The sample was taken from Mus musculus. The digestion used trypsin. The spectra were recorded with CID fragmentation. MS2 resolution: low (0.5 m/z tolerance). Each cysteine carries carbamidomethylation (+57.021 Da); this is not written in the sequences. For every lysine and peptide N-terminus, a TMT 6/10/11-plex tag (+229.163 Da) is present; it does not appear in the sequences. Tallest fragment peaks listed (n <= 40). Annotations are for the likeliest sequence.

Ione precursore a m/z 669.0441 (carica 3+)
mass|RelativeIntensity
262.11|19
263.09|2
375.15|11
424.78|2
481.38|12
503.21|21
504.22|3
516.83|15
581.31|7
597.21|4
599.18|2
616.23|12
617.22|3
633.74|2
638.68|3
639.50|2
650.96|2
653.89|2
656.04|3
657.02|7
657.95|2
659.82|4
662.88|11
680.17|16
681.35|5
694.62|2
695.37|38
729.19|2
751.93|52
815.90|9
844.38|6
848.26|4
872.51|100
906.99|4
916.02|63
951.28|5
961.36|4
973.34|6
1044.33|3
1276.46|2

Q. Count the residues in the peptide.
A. It has 16 residues.

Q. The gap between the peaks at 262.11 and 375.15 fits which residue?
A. With a residue mass of 113.08, leucine or isoleucine (L/I) matches the gap of 113.04.

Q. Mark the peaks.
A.
- b14^2+, 872.51
- b15^2+, 916.02
- b12^2+, 751.93
- b11^2+, 695.37
- y4, 503.21
- y2, 262.11
- b4, 680.17
- b8^2+, 516.83
- b7^2+, 481.38
- y5, 616.23
- parent-H2O^3+, 662.88
- y3, 375.15
- b13^2+, 815.90
- y7, 844.38
- y8, 973.34
- b4 iso1, 681.35
- b6, 848.26
- b15-H2O^2+, 906.99
- b7, 961.36
- b10^2+, 638.68
- y9, 1044.33
- y4 iso1, 504.22
- y5 iso1, 617.22
- y5-NH3, 599.18
- b10, 1276.46

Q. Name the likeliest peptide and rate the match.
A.
* YTSVPALAEDILQLSR, 99%

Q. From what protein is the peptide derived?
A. Mitoguardin 2 (Miga2, Q8BK03), residues 543 to 558; number of other genes with the same peptide: 1.

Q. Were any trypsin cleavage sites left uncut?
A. No, none.

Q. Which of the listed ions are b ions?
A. b4, b6, b7, b8, b10, b11, b12, b13, b14 and b15.

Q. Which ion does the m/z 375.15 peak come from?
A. At m/z 375.15: y3, corresponding to the last 3 residues (LSR), charge 1+.